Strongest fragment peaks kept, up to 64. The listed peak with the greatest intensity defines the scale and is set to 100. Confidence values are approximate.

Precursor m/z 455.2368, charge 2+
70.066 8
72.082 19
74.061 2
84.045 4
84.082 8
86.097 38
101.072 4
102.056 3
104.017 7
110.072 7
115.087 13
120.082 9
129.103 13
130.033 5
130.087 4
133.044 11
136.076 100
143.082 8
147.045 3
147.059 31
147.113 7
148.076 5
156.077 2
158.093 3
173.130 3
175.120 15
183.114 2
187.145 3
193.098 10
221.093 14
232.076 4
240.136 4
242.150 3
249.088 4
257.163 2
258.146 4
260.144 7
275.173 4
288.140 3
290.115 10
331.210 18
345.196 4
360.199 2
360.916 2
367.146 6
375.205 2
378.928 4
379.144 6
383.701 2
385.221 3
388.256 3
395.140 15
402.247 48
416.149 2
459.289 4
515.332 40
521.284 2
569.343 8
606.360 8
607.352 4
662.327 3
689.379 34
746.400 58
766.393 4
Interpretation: YGC(+71.04)LAGVR (90%)
Elemental formula: C39H64N12O11S; Calculated monoisotopic mass: 908.4538 Da; Intensity explained: 65%; Protein: Protein RCC2 (RCC2, Q9P258); Residues: 142-149; Organism: Homo sapiens; Neutral mass: 908.459 Da; Stretches of unproven order: G6-V7
Peak assignments: imm. V at 72.082; imm. L/I at 86.097; imm. Y at 136.076; y1-NH3 at 158.093; y1 at 175.120; a2 at 193.098; b2 at 221.093; int. GC(+71.04) at 232.076; int. LAG at 242.150; y2-NH3 at 257.163; int. C(+71.04)L-CO at 260.144; int. C(+71.04)L at 288.140; y3 at 331.210; y6++ at 345.196; a3 at 367.146; y4-NH3 at 385.221; b3 at 395.140; y4 at 402.247; y5 at 515.332; y6 at 689.379; y7 at 746.400

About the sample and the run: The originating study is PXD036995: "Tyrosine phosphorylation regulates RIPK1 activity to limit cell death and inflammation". Derived from Homo sapiens. Conditions of this sample: strain: HEK293T; material: cells; genotype: overexpression of Flag-tagged human RIPK1; treatment: anti-Flag pull-down of Flag-RIPK1; extract: anti-Flag immunoprecipitate, in-gel tryptic digest. The digest was prepared with trypsin. Spectra were acquired by HCD fragmentation; the instrument was Orbitrap Fusion.